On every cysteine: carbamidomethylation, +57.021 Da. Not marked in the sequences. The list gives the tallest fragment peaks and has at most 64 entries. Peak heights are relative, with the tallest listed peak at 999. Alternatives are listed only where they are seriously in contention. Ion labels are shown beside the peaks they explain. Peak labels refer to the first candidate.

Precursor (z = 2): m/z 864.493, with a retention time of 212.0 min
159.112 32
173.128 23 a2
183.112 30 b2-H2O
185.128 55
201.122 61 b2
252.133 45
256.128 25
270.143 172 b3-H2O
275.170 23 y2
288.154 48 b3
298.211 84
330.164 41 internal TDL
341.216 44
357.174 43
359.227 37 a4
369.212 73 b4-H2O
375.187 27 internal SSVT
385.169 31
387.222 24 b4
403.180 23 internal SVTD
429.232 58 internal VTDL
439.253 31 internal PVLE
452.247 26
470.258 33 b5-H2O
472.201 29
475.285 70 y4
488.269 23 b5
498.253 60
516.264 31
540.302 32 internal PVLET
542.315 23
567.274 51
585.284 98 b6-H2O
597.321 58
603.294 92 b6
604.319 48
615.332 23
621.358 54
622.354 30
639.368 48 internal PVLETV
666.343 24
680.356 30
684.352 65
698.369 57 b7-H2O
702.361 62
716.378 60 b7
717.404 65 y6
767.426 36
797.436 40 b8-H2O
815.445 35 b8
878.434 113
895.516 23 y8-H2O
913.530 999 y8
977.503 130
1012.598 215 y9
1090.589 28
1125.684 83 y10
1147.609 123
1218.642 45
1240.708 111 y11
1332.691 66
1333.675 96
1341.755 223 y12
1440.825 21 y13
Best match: ISSVTDLVPVLETVQK
Assignment confidence: 99%
Alternative assignments: none
Modifications: none | Molecular formula: C77H134N18O26 | Monoisotopic mass: 1726.9717 Da | Explained intensity: 65% | Backbone bonds with an ion: 10 of 15 | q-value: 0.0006 | Neutral mass: 1726.971 Da
Probable second peptide in the scan: IALVNAGIVGMTVSEVR, charge 2, m/z 864.99; its peaks: b2 185.128, b3 298.211, y8 878.434, y9 977.503, y10 1090.589, y11 1147.609, y12 1218.642, y13 1332.691

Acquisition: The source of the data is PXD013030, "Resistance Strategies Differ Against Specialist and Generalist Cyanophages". Conditions of this sample: organism: Synechococcus; treatment: cyanophage infection. The sample was digested using trypsin. The peptide ions were fragmented by HCD; the mass spectrometer was Q Exactive.